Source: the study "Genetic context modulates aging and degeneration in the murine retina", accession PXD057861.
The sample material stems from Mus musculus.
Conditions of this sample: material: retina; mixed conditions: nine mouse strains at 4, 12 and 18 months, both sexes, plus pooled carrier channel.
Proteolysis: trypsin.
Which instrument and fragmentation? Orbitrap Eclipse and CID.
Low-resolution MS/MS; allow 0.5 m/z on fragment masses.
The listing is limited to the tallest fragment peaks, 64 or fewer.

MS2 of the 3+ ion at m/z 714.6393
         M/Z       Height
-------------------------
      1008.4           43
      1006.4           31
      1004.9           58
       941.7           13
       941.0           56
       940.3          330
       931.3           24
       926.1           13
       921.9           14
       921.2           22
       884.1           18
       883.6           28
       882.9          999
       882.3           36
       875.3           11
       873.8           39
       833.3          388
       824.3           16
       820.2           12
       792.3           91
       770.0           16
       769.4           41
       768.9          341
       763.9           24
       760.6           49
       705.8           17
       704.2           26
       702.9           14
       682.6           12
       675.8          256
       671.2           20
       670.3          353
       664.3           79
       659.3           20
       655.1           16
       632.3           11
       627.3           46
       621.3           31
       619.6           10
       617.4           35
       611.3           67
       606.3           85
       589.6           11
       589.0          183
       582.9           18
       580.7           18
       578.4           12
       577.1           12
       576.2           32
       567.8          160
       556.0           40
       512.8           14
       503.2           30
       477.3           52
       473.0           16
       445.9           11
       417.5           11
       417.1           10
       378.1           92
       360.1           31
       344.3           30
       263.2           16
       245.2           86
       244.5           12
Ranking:
1. (+304.21)-RGGGSGGGDESEGEEVDED, probability 99%
Molecular formula: C76[13C]7H129N23[15N]2O41
Backbone bonds with an ion: 9 of 18
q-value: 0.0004
Source protein: Transcriptional regulator protein Pur-beta (Purb, O35295)
Protein positions: 306-324
Neutral mass: 2140.896 Da
Order taken from the database: R1-D9, G13-E14
Matched peaks:
ion	m/z
b16++	882.9
b15++	833.3
b14++	768.9
b17++	940.3
b12++	675.8
b10++	567.8
y3+	378.1
y7+	792.3
y2-H2O+	245.2
y5+	606.3
b11++	611.3
b18++	1004.9
y4+	477.3
y9+	1008.4
y3-H2O+	360.1
b9++	503.2
y8+	921.2